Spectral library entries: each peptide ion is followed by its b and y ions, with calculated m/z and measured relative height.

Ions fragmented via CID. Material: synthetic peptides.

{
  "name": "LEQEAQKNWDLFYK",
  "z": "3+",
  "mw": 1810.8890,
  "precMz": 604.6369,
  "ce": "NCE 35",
  "ions": [[229.126, 1, "y3 2+"], [243.134, 112, "b2"], [285.668, 3, "y4 2+"], [310.176, 18, "y2"], [343.181, 2, "y5 2+"], [371.193, 29, "b3"], [414.217, 7, "b7 2+"], [436.221, 13, "y6 2+"], [457.245, 49, "y3"], [471.238, 39, "b8 2+"], [493.243, 13, "y7 2+"], [500.235, 29, "b4"], [557.290, 68, "y8 2+"], [564.278, 75, "b9 2+"], [570.329, 85, "y4"], [571.272, 43, "b5"], [621.791, 53, "b10 2+"], [656.838, 119, "y10 2+"], [678.333, 21, "b11 2+"], [685.356, 141, "y5"], [699.331, 42, "b6"], [721.359, 191, "y11 2+"], [751.867, 10, "b12 2+"], [785.388, 999, "y12 2+"], [827.426, 22, "b7"], [833.399, 28, "b13 2+"], [849.910, 191, "y13 2+"], [871.435, 73, "y6"], [941.469, 17, "b8"], [985.478, 38, "y7"], [1113.573, 3, "y8"], [1127.548, 1, "b9"], [1241.631, 2, "y9"], [1242.575, 1, "b10"], [1312.668, 1, "y10"], [1355.659, 1, "b11"]]
}

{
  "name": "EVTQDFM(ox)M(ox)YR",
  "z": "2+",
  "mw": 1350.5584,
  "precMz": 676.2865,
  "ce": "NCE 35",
  "ions": [[229.118, 17, "b2"], [330.166, 13, "b3"], [338.182, 92, "y2"], [390.164, 6, "y5 2+"], [447.678, 2, "y6 2+"], [458.225, 18, "b4"], [485.218, 162, "y3"], [511.707, 122, "y7 2+"], [562.231, 999, "y8 2+"], [573.251, 32, "b5"], [611.765, 12, "y9 2+"], [632.253, 265, "y4"], [720.320, 16, "b6"], [779.321, 280, "y5"], [867.355, 15, "b7"], [894.348, 499, "y6"], [1014.391, 14, "b8"], [1022.407, 97, "y7"], [1123.455, 96, "y8"], [1177.454, 30, "b9"], [1222.523, 1, "y9"]]
}

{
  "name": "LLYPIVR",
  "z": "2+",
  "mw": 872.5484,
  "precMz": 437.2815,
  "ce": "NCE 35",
  "ions": [[175.119, 7, "y1"], [227.175, 374, "b2"], [242.666, 7, "y4 2+"], [274.187, 3, "y2"], [324.197, 268, "y5 2+"], [380.739, 6, "y6 2+"], [387.271, 9, "y3"], [390.239, 255, "b3"], [484.324, 506, "y4"], [487.292, 3, "b4"], [600.376, 3, "b5"], [647.388, 999, "y5"], [699.444, 10, "b6"], [760.472, 24, "y6"]]
}

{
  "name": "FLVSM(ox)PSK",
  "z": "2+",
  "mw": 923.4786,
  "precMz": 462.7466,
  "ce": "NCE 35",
  "ions": [[147.113, 3, "y1"], [234.145, 46, "y2"], [239.620, 1, "y4 2+"], [261.160, 379, "b2"], [283.136, 1, "y5 2+"], [331.198, 48, "y3"], [332.670, 20, "y6 2+"], [360.228, 78, "b3"], [389.212, 8, "y7 2+"], [447.260, 14, "b4"], [478.233, 23, "y4"], [565.265, 281, "y5"], [594.296, 35, "b5"], [664.333, 999, "y6"], [691.348, 2, "b6"], [777.417, 28, "y7"], [778.380, 18, "b7"]]
}

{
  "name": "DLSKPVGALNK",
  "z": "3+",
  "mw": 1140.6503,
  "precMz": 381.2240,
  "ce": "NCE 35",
  "ions": [[131.081, 1, "y2 2+"], [147.113, 3, "y1"], [187.624, 3, "y3 2+"], [223.142, 10, "y4 2+"], [229.118, 117, "b2"], [251.653, 27, "y5 2+"], [261.156, 11, "y2"], [271.153, 1, "b5 2+"], [301.187, 1, "y6 2+"], [316.150, 5, "b3"], [320.687, 7, "b6 2+"], [349.198, 12, "b7 2+"], [349.713, 9, "y7 2+"], [374.240, 37, "y3"], [384.716, 2, "b8 2+"], [413.761, 15, "y8 2+"], [441.258, 2, "b9 2+"], [444.245, 1, "b4"], [445.277, 10, "y4"], [457.277, 999, "y9 2+"], [498.280, 2, "b10 2+"], [502.298, 59, "y5"], [513.819, 4, "y10 2+"], [541.298, 1, "b5"], [601.367, 2, "y6"], [640.366, 8, "b6"], [697.388, 3, "b7"], [698.420, 29, "y7"], [768.425, 1, "b8"], [881.509, 1, "b9"]]
}

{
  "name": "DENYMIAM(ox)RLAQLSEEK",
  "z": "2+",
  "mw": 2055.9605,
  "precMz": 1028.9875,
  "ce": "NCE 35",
  "ions": [[359.120, 101, "b3"], [405.198, 68, "y3"], [459.251, 124, "y8 2+"], [492.230, 767, "y4"], [522.183, 203, "b4"], [570.744, 20, "b9 2+"], [605.314, 633, "y5"], [627.286, 33, "b10 2+"], [646.337, 33, "y11 2+"], [653.224, 206, "b5"], [662.805, 52, "b11 2+"], [702.879, 72, "y12 2+"], [726.834, 215, "b12 2+"], [733.373, 350, "y6"], [766.308, 151, "b6"], [804.410, 519, "y7"], [826.892, 56, "b14 2+"], [837.345, 109, "b7"], [849.931, 219, "y14 2+"], [891.413, 83, "b15 2+"], [906.953, 580, "y15 2+"], [917.494, 259, "y8"], [955.935, 231, "b16 2+"], [984.380, 99, "b8"], [1073.595, 248, "y9"], [1140.481, 175, "b9"], [1220.630, 212, "y10"], [1253.565, 398, "b10"], [1291.667, 533, "y11"], [1324.602, 772, "b11"], [1404.752, 227, "y12"], [1452.661, 733, "b12"], [1535.792, 139, "y13"], [1565.745, 999, "b13"], [1652.777, 268, "b14"], [1781.820, 483, "b15"], [1812.898, 4, "y15"], [1910.862, 165, "b16"]]
}

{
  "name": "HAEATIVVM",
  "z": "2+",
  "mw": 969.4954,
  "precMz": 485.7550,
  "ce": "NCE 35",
  "ions": [[150.058, 54, "y1"], [205.095, 1, "b4 2+"], [209.103, 4, "b2"], [249.127, 137, "y2"], [255.619, 1, "b5 2+"], [312.161, 3, "b6 2+"], [338.146, 4, "b3"], [348.195, 21, "y3"], [361.695, 204, "b7 2+"], [409.183, 2, "b4"], [411.229, 999, "b8 2+"], [461.279, 5, "y4"], [510.231, 6, "b5"], [562.327, 2, "y5"], [623.315, 56, "b6"], [633.364, 1, "y6"], [722.383, 380, "b7"], [762.407, 2, "y7"], [821.452, 309, "b8"], [833.444, 1, "y8"]]
}

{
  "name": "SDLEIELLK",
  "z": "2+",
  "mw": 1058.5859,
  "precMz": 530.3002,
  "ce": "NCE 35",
  "ions": [[203.066, 160, "b2"], [260.197, 130, "y2"], [308.207, 1, "y5 2+"], [316.150, 203, "b3"], [372.729, 5, "y6 2+"], [373.281, 171, "y3"], [429.271, 444, "y7 2+"], [445.193, 384, "b4"], [486.784, 18, "y8 2+"], [502.324, 624, "y4"], [558.277, 200, "b5"], [615.408, 999, "y5"], [687.320, 119, "b6"], [744.450, 722, "y6"], [800.404, 189, "b7"], [857.534, 666, "y7"], [913.488, 311, "b8"], [972.561, 16, "y8"]]
}

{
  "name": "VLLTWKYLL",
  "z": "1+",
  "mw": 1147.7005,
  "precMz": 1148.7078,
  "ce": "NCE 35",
  "ions": [[326.244, 1, "b3"], [408.249, 4, "y3"], [427.292, 8, "b4"], [536.344, 87, "y4"], [613.371, 95, "b5"], [722.424, 67, "y5"], [741.466, 85, "b6"], [823.471, 48, "y6"], [904.529, 700, "b7"], [936.555, 43, "y7"], [1017.613, 999, "b8"], [1049.639, 3, "y8"]]
}

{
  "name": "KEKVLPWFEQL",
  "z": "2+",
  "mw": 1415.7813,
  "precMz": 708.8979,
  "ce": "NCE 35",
  "ions": [[258.145, 45, "b2"], [260.160, 41, "y2"], [348.226, 1, "b6 2+"], [386.240, 62, "b3"], [389.203, 20, "y3"], [441.266, 3, "b7 2+"], [485.308, 78, "b4"], [514.800, 24, "b8 2+"], [536.271, 55, "y4"], [579.321, 69, "b9 2+"], [580.329, 316, "y9 2+"], [598.392, 801, "b5"], [643.351, 382, "b10 2+"], [695.445, 43, "b6"], [722.351, 14, "y5"], [819.404, 999, "y6"], [881.524, 144, "b7"], [932.488, 197, "y7"], [1028.593, 175, "b8"], [1031.556, 14, "y8"], [1157.635, 188, "b9"], [1159.651, 39, "y9"], [1285.694, 4, "b10"], [1288.694, 54, "y10"]]
}